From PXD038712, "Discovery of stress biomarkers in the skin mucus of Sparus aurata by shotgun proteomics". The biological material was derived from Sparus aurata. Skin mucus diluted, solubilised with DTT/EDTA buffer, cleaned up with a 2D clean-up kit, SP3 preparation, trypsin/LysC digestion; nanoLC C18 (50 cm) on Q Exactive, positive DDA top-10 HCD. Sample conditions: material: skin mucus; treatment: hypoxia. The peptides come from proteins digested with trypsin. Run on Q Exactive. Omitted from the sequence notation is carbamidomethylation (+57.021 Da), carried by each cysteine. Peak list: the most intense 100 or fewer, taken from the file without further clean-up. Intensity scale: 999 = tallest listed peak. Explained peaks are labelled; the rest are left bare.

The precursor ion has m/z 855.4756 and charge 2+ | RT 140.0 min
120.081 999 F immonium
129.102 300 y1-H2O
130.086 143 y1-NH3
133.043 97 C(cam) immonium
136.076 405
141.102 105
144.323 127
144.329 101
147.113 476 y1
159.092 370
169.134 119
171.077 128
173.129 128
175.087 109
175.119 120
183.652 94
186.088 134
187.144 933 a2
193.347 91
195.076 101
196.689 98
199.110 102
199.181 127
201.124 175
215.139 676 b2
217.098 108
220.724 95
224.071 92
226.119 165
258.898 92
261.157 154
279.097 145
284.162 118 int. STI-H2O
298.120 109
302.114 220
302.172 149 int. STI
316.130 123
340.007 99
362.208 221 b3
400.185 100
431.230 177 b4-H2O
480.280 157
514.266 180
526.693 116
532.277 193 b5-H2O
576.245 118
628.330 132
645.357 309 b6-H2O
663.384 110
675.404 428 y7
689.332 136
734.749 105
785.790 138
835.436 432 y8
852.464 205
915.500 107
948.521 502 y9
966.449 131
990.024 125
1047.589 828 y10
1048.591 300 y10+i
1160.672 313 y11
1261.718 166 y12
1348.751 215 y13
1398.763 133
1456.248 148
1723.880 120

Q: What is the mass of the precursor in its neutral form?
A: (m/z − 1.00728) × 2 = 1708.937 Da.

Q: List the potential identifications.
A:
1. TLFSTIVLCGGSTLIK [very strong, 99%]

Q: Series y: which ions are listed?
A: y1, y7, y8, y9, y10, y11, y12 and y13.

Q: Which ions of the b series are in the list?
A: b2 and b3.

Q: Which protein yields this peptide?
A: Actin related protein 1B (ACTR1A, A0A671VYM3), residues 297 to 312.

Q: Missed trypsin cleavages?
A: None.